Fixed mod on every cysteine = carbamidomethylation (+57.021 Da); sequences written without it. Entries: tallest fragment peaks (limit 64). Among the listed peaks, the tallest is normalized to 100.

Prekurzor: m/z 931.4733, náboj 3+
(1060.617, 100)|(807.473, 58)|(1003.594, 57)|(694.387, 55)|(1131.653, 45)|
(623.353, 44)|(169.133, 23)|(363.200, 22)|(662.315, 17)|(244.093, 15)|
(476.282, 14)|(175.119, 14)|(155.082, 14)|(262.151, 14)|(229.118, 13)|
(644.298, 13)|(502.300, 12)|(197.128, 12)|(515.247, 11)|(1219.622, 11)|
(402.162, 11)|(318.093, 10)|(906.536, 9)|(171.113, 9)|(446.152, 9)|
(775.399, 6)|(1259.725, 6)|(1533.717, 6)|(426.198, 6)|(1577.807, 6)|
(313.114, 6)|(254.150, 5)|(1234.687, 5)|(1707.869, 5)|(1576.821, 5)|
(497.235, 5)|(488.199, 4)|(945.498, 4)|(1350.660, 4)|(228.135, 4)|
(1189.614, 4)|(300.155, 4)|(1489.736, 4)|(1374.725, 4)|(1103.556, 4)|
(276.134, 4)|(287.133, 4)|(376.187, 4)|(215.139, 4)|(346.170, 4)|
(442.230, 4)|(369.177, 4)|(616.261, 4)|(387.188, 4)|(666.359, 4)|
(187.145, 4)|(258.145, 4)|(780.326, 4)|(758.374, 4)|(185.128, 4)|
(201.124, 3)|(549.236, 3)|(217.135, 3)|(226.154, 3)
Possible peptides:
1. LDASGAFIDGVGLSDDQAGPVLAFLTSR 99%
Chemical formula: C123H194N32O42; Calculated monoisotopic mass: 2791.4028 Da; Error: -1.7 ppm; Backbone bonds with an ion: 19 of 27; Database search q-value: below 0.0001; Protein match: Histidine--tRNA ligase (hisS, Q5LVN3); Residues whose order the peaks leave open: L1-D2, G5-A6, D9-D15
Peak identities:
* 175.12 = y1 +R
* 262.15 = y2 +S
* 363.20 = y3 +T
* 476.28 = y4 +L
* 623.35 = y5 +F
* 694.39 = y6 +A
* 807.47 = y7 +L
* 906.54 = y8 +V
* 1003.59 = y9 +P
* 502.30 = y9++
* 1060.62 = y10 +G
* 1131.65 = y11 +A
* 1259.73 = y12 +Q
* 1374.73 = y13 +D
* 229.12 = b2 +LD
* 300.16 = b3 +A
* 387.19 = b4 +S
* 515.25 = b6 +GA
* 662.32 = b7 +F
* 775.40 = b8 +I
* 1533.72 = b16
* 346.17 = y3-NH3
* 369.18 = b4-H2O
* 426.20 = b5-H2O
* 497.24 = b6-H2O
* 644.30 = b7-H2O
* 201.12 = a2
* 155.08 = int GP
* 169.13 = int PV-CO
* 171.11 = int GL
* 185.13 = int LA
* 187.15 = int LT-CO
* 197.13 = int PV
* 215.14 = int LT
* 244.09 = int DQ
* 254.15 = int GPV
* 258.15 = int GLS
* 276.13 = int GAF
* 287.13 = int ASGA
* 318.09 = int SDD
* 376.19 = int FID
* 446.15 = int SDDQ

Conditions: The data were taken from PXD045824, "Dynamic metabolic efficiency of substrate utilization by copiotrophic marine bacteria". Organisms in this study: Alteromonas macleodii and Ruegeria pomeroyi DSS-3. Experimental condition: strain: DSS-3; material: cells; medium: acetate. The sample was digested using trypsin. What were the spectra measured on? Orbitrap Fusion.